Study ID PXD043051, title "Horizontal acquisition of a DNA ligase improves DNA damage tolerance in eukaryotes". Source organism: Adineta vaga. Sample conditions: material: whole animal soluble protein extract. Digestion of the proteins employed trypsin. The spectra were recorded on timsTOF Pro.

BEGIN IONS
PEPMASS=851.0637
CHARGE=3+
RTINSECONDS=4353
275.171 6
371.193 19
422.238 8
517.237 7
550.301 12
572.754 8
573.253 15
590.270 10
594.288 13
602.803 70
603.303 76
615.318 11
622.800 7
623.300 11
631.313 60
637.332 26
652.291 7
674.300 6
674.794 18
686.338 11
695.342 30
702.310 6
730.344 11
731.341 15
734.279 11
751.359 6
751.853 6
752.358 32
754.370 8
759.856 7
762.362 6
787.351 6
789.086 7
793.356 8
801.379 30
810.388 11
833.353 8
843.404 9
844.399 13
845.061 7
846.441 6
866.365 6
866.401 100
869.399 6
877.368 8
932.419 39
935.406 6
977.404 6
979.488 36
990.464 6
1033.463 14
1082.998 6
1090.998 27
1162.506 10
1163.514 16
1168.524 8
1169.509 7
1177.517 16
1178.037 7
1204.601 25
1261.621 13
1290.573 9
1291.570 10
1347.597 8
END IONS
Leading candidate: VTGDPFDSNTKQGPQINESQFNK
Match confidence: probable, 90%
Mods: none
Monoisotopic mass: 2550.1987 Da
Matched intensity: 50%
Cleavages seen: 6 of 22
Protein: Aldehyde dehydrogenase domain-containing protein (EDS130_LOCUS17248, A0A814K6X6)
Precursor neutral mass: 2550.169 Da
Fragment assignments: b11-NH3^2 573.253, y10-NH3^2 594.288, y10^2 602.803, y10^2 iso1 603.303, y11-NH3^2 622.800, y11-NH3^2 iso1 623.300, y11^2 631.313, y12-H2O^2 686.338, y12^2 695.342, y6 752.358, b16^2 843.404, prec-H2O^3 845.061, y7 866.401, y8 979.488, y10 1204.601, y11 1261.621